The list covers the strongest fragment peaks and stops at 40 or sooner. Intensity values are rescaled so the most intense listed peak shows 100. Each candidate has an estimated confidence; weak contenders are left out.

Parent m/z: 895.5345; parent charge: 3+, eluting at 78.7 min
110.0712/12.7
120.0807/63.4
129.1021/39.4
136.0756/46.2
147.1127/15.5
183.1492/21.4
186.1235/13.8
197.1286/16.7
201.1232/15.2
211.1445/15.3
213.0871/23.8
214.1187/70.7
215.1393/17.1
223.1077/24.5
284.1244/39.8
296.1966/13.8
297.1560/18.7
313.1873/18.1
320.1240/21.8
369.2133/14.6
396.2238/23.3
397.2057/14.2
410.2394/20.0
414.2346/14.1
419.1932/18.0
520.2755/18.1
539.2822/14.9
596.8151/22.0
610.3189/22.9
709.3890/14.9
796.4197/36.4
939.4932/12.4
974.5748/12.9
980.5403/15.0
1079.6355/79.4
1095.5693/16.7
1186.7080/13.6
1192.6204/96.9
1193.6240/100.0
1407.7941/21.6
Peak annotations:
- y1+ +K, 147.11
- y4+ +PEF, 520.28
- y8+, 939.49
- y13+, 1407.79
- y18++, 974.57
- y20++ +PI, 1079.64
- y22++ +TL, 1186.71
- b2+ +VN, 214.12
- b3+ +V, 313.19
- b4+ +T, 414.23
- y1-H2O+, 129.10
- b4-H2O+, 396.22
- b4-NH3+, 397.21
- a2+, 186.12
- imm F, 120.08
Call: VNVTLPISLINIGVKLAGKFSPEFK
Chance of being right: 0.90
Alternative assignments: none close
PTMs: none | Elemental formula: C127H210N30O33 | Mass error: +5.2 ppm | Share of listed intensity explained: 39% | Backbone bonds with an ion: 9 of 24 | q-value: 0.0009 | Observed mass: 2683.582 Da | Stretches of unproven order: V1-N2, P6-I7, S8-I12, G13-A17, G18-S21, P22-F24

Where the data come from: Digestion protease: trypsin. Fragmentation was carried out by HCD, with Orbitrap Exploris 480 as the instrument.